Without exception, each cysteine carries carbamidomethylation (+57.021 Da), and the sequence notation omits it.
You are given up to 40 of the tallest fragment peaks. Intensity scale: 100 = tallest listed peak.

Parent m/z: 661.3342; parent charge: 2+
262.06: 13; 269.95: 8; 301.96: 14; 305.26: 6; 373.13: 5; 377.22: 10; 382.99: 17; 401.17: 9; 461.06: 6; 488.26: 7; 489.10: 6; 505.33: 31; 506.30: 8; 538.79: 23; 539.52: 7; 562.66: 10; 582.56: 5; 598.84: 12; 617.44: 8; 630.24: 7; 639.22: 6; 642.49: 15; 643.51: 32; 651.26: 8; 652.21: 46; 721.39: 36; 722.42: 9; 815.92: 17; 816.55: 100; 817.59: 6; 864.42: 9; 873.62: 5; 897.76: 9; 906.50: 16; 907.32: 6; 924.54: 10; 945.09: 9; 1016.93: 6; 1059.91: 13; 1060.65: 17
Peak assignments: {"y8": 816.55, "prec-H2O(2+)": 652.21, "y5": 505.33, "y10": 1060.65, "b2": 262.06, "b3": 377.22, "b4": 506.30, "b4-H2O": 488.26, "y8 iso1": 817.59, "y3": 305.26}
Leading candidate: FNDQ(+0.98)PTITVGTK [75%]; anything else [25%]
Measured neutral mass: 1320.654 Da

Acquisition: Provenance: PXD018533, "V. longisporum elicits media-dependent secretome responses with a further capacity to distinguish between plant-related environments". The biological source of the sample is Verticillium longisporum. The study compares the secreted proteins (exoproteome) of the vascular plant pathogen Verticillium longisporum grown in different media, including non-plant media, pectin-rich simulated xylem medium and xylem sap extracted from Brassica napus. Pre-grown mycelium was shifted into each medium for four days, and supernatant proteins were analysed by gel-based label-free LC-MS/MS. Proteins were digested with trypsin. The peptide ions were fragmented by CID; the mass spectrometer was LTQ Orbitrap Velos. The fragment scans are low resolution (about ±0.5 m/z).